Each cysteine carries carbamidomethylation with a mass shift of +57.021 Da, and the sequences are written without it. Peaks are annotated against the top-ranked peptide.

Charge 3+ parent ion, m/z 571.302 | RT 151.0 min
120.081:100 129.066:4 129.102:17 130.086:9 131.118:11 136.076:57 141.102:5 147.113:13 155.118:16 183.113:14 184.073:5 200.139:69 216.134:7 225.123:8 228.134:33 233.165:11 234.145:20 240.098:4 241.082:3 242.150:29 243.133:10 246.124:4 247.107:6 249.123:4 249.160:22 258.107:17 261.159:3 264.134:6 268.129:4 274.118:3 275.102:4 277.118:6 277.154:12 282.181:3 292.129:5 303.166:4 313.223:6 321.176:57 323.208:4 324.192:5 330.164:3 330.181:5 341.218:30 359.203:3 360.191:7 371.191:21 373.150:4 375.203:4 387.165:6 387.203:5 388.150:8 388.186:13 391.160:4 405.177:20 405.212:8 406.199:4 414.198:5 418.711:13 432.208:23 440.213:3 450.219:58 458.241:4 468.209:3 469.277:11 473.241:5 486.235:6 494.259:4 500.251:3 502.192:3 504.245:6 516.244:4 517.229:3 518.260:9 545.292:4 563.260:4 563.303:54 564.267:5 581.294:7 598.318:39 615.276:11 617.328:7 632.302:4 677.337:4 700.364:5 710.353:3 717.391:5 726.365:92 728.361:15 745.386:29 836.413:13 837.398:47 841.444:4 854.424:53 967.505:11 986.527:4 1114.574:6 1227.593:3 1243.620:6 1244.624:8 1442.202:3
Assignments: 147.113 y(1) | 234.145 y(2) | 321.176 y(3) | 450.219 y(4) | 563.303 y(5) | 726.365 y(6) | 854.424 y(7) | 967.505 y(8) | 1114.574 y(9) | 1243.620 y(10) | 228.134 b(2) | 341.218 b(3) | 469.277 b(4) | 598.318 b(5) | 745.386 b(6) | 986.527 b(8) | 129.102 y(1)-H2O | 130.086 y(1)-NH3 | 216.134 y(2)-H2O | 303.166 y(3)-H2O | 432.208 y(4)-H2O | 545.292 y(5)-H2O | 836.413 y(7)-H2O | 837.398 y(7)-NH3 | 418.711 y(7)-H2O++ | 677.337 y(11)-H2O++ | 323.208 b(3)-H2O | 324.192 b(3)-NH3 | 581.294 b(5)-NH3 | 728.361 b(6)-NH3 | 841.444 b(7)-NH3 | 200.139 a(2) | 313.223 a(3) | 717.391 a(6) | 225.123 int(IE-H2O) | 233.165 int(FI-CO) | 240.098 int(QE-H2O) | 242.150 int(LQ) | 243.133 int(IE) | 249.123 int(EF-CO) | 249.160 int(YI-CO) | 258.107 int(QE) | 261.159 int(FI) | 264.134 int(QY-CO) | 277.118 int(EF) | 277.154 int(YI) | 292.129 int(QY) | 330.164 int(IES) | 371.191 int(LQE) | 387.165 int(QEF-H2O) | 388.186 int(YIE-H2O) | 405.177 int(QEF) | 405.212 int(IQY) | 406.199 int(YIE) | 518.260 int(LQEF) | 120.081 imm(F) | 136.076 imm(Y) | 1244.624 y(10) 13C
Leading candidate: NLLQEFIQYIESSK
Assignment confidence: very high, 99%
Modified residues: none | Explained intensity: 84% | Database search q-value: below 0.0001 | Species: Dicentrarchus labrax | Neutral mass: 1710.884 Da

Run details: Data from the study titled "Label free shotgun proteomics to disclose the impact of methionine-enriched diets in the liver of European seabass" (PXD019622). Organism(s): Dicentrarchus labrax. Sample conditions: material: liver; time: 85 days of feeding. Proteins were subjected to digestion with trypsin. Measured on Q Exactive.